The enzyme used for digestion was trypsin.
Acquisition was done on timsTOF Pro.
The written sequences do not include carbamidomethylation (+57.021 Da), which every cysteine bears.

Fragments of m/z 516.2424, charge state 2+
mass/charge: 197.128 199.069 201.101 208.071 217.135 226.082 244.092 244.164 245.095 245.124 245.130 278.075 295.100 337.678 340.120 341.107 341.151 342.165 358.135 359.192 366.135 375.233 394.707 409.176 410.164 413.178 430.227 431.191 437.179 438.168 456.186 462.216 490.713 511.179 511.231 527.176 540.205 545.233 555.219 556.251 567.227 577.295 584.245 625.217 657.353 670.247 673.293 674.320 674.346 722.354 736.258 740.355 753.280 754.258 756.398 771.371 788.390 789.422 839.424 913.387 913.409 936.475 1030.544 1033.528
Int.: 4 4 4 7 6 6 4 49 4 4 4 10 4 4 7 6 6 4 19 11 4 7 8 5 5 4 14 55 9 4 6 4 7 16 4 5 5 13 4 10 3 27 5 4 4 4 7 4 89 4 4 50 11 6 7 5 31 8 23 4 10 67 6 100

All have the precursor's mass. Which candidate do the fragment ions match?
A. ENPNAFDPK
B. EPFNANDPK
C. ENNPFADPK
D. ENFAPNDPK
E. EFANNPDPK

Candidate C: ENNPFADPK.

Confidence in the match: confident
Annotation:
226.08	b2-H2O
244.09	b2
244.16	y2
337.68	y6++
340.12	b3-H2O
341.11	b3-NH3
342.17	y3-NH3
358.14	b3
359.19	y3
430.23	y4
431.19	int(PFAD)
437.18	b4-H2O
577.30	y5
584.25	b5-H2O
673.29	b6
674.35	y6
771.37	y7-NH3
788.39	y7